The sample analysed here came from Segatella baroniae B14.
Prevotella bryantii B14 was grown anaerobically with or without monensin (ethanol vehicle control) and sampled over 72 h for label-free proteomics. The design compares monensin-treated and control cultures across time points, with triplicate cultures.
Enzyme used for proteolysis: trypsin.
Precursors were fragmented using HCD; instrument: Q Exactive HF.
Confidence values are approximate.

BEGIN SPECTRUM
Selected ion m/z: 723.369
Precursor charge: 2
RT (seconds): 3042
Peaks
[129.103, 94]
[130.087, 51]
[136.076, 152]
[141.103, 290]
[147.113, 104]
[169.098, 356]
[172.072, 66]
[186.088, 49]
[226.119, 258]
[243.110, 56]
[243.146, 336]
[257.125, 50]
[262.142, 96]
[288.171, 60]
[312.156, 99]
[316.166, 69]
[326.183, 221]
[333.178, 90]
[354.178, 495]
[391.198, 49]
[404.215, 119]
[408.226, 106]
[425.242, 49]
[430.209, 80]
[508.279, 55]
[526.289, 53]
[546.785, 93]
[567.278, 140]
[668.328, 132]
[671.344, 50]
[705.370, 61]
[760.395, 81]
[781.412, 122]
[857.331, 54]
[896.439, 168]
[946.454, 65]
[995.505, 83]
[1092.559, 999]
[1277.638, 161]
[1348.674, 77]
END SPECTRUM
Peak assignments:
* 147.113 = y1 +K
* 262.142 = y2 +D
* 333.178 = y3 +A
* 404.215 = y4 +A
* 567.278 = y5 +Y
* 668.328 = y6 +T
* 781.412 = y7 +L
* 896.439 = y8 +D
* 995.505 = y9 +V
* 1092.559 = y10 +P
* 546.785 = y10++
* 1277.638 = y12 +GQ
* 1348.674 = y13 +A
* 169.098 = b2 +PA
* 226.119 = b3 +G
* 354.178 = b4 +Q
* 129.103 = y1-H2O
* 130.087 = y1-NH3
* 760.395 = b8-H2O
* 141.103 = a2
* 326.183 = a4
* 186.088 = int. GQ
* 257.125 = int. AGQ
* 312.156 = int. PVD
* 425.242 = int. PVDL
* 526.289 = int. PVDLT
* 136.076 = imm(Y)
Proposed sequence: PAGQPVDLTYAADK
How sure: 0.99
PTMs: none
Matched intensity: 81%
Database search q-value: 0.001
From protein: Probable periplasmic serine endoprotease DegP-like (htrA, D8DWJ3)
Location: 37-50
Observed mass: 1444.723 Da
Cleavage: one end was not made by the enzyme
Order taken from the database: none